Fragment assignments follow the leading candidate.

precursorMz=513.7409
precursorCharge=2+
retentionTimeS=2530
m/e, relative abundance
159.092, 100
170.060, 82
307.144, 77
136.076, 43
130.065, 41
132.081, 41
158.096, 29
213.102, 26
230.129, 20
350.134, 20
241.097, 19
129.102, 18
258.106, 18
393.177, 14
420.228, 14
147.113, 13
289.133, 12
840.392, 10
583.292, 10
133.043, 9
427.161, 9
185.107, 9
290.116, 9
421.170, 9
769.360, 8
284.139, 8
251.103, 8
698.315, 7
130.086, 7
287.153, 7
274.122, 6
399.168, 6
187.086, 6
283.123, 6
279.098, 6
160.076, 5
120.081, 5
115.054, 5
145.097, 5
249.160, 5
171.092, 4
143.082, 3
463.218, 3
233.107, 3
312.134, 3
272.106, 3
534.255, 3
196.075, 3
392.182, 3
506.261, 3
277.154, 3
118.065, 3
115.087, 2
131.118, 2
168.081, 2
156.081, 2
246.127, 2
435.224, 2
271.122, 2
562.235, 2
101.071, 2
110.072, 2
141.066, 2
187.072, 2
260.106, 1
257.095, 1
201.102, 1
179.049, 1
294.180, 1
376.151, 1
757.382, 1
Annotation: 129.102 = y1-H2O; 130.086 = y1-NH3; 133.043 = immonium C(cam); 136.076 = immonium Y; 147.113 = y1; 159.092 = immonium W; 230.129 = a2; 289.133 = y2-H2O; 290.116 = y2-NH3; 307.144 = y2; 350.134 = int. ADY; 392.182 = int. DYI; 420.228 = y3; 421.170 = int. AADY; 463.218 = int. ADYI; 583.292 = y4; 698.315 = y5; 769.360 = y6; 840.392 = y7
Shortlist: {"WAADYIC[Carbamidomethyl]K": "99%"}
Mods: carbamidomethylation on C7; Chemical formula: C47H67N11O13S; Calculated mass: 1025.4641 Da; Intensity explained: 48%; Bond coverage: 7 of 7; Order not fixed by the main ion series: none

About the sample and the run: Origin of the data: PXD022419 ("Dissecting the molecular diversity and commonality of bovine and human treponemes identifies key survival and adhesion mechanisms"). Recorded for this sample: material: cell pellet. Peptides were generated by digestion with trypsin. Measurements were performed with Q Exactive as the instrument.